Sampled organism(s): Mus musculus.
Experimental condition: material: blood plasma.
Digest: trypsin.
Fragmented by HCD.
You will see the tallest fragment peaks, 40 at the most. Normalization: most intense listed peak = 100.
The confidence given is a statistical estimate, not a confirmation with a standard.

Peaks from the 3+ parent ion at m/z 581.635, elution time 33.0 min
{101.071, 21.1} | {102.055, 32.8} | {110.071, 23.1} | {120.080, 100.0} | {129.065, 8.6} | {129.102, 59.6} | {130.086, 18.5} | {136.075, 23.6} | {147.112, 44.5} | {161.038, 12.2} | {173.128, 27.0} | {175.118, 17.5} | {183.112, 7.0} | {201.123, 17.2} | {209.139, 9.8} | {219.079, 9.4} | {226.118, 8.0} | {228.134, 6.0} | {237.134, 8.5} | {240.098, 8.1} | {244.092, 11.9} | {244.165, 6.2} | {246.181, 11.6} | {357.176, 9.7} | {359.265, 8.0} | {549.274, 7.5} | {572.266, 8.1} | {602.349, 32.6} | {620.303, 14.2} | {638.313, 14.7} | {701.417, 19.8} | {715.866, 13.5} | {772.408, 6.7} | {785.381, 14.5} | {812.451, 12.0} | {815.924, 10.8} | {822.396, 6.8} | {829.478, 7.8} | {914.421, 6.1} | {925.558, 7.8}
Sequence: KFSSSTFEQVN(deam)QLVK (confidence 0.85) / KFSSSTFEQVNQ(deam)LVK (confidence 0.15)
The fragments leave the site open.
Mods: deamidation on N11; Elemental formula: C78H123N19O26; Backbone bonds with an ion: 9 of 14; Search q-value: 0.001; From protein: Vitamin D-binding protein (Gc, P21614); Protein positions: 51-65; Taxon: Mus musculus; Observed mass: 1741.883 Da
Marked peaks under the best match:
ion	m/z
imm(F)	120.080
y1-H2O+	129.102
y1+	147.112
imm(E)	102.055
y5+	602.349
imm(Q)	101.071
y6+	701.417
y1-NH3+	130.086
b6+	638.313
b7+	785.381
b6-H2O+	620.303
y7-NH3+	812.451
internal-N(deam)Q	244.092
y2+	246.181
internal-EQV	357.176
y3+	359.265
y7+	829.478
y4++	244.165
b8+	914.421
internal-QV	228.134